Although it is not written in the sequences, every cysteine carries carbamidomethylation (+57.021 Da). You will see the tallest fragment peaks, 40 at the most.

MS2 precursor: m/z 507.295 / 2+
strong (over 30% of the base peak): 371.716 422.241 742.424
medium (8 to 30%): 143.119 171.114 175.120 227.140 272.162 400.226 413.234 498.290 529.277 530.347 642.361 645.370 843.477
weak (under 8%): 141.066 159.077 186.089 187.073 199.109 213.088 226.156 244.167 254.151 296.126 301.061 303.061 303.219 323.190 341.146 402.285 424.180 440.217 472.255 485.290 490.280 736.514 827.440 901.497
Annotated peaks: 175.120 -> y1 +R, 303.219 -> y2 +K, 402.285 -> y3 +V, 530.347 -> y4 +Q, 645.370 -> y5 +D, 323.190 -> y5²⁺, 742.424 -> y6 +P, 371.716 -> y6²⁺, 843.477 -> y7 +T, 422.241 -> y7²⁺, 171.114 -> b2 +GL, 272.162 -> b3 +T, 413.234 -> y7-H2O²⁺, 254.151 -> b3-H2O, 143.119 -> a2, 244.167 -> a3, 498.290 -> prec-H2O²⁺, 199.109 -> internal TP, 213.088 -> internal PD, 341.146 -> internal PDQ, 440.217 -> internal PDQV
Putative peptide: GLTPDQVKR (99%)
Modifications: none; Chemical formula: C43H76N14O14; Calculated monoisotopic mass: 1012.5665 Da; Explained intensity: 83%; Bond coverage: 7 of 8; Protein: Sarcoplasmic/endoplasmic reticulum calcium ATPase 1 (ATP2A1, O14983); Protein positions: 23-31; Taxon: Homo sapiens

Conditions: The material is from Homo sapiens. Fragmentation type: HCD.